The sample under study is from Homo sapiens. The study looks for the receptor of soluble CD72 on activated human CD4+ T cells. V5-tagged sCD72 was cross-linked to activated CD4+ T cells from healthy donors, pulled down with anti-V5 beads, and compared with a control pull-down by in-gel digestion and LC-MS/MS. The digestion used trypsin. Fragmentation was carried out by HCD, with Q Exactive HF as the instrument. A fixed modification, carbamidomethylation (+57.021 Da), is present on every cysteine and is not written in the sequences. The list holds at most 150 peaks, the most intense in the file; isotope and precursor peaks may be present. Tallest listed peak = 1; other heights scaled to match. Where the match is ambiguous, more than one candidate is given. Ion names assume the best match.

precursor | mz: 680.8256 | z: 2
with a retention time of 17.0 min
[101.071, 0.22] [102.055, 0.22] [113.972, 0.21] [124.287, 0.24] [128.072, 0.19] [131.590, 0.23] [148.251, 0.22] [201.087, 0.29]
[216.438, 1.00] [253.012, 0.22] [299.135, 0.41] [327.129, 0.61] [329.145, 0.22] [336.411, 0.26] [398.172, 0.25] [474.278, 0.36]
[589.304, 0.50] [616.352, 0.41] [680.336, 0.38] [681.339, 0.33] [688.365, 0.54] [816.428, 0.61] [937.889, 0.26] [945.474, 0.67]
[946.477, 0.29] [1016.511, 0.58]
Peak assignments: y8 = 945.474 | y7 = 816.428 | b4-H2O = 327.129 | y9 = 1016.511 | y6 = 688.365 | y5 = 589.304 | y4 = 474.278 | internal-AE = 201.087 | y8 isotope = 946.477 | b5-H2O = 398.172 | internal-AEQ = 329.145 | Q immonium = 101.071 | a1 = 102.055
First choice: ESGAAEQVDNKGR [99%]
Theoretical neutral mass: 1359.6379 Da
Mass error: -0.9 ppm
Matched intensity: 55%
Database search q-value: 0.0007
Protein match: Rabankyrin-5 (ANKFY1, Q9P2R3)
Residues: 860-872
Measured neutral mass: 1359.637 Da
Order not shown by the fragments: E1-A4, N10-R13